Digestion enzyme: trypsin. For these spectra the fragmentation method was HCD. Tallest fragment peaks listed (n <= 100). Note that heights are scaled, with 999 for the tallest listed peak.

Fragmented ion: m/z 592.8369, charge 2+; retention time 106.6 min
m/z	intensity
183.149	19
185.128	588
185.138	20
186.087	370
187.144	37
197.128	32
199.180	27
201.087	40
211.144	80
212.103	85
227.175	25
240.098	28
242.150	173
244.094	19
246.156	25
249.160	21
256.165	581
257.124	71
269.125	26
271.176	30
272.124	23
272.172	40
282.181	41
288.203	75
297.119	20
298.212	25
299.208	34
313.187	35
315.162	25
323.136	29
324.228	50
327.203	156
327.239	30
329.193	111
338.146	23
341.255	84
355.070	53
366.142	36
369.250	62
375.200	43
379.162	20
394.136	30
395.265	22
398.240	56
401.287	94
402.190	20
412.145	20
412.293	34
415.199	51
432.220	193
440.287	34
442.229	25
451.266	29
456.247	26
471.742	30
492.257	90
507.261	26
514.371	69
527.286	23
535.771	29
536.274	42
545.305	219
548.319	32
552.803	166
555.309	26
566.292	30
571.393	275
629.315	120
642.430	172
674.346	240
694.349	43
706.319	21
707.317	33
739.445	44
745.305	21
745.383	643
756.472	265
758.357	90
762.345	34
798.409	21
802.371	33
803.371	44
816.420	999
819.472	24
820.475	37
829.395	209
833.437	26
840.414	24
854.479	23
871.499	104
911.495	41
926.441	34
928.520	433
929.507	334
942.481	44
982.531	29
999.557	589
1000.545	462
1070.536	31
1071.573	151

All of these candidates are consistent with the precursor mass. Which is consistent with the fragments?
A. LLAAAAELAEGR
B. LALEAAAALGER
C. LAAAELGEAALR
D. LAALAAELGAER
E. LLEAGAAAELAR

D - LAALAAELGAER.

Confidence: secure
Matched peaks:
- b(2), 185.128
- int AE, 201.087
- int LGA, 242.150
- b(3), 256.165
- int AAE, 272.124
- int AALA, 327.203
- a(4), 341.255
- b(4), 369.250
- y(3), 375.200
- a(5), 412.293
- y(4), 432.220
- b(5), 440.287
- y(9)-H2O²⁺, 456.247
- y(10)-NH3²⁺, 492.257
- y(5), 545.305
- y(6), 674.346
- y(7), 745.383
- y(8)-H2O, 798.409
- y(8), 816.420
- y(9)-H2O, 911.495
- y(9), 929.507
- y(10)-H2O, 982.531
- y(10), 1000.545
- y(11), 1071.573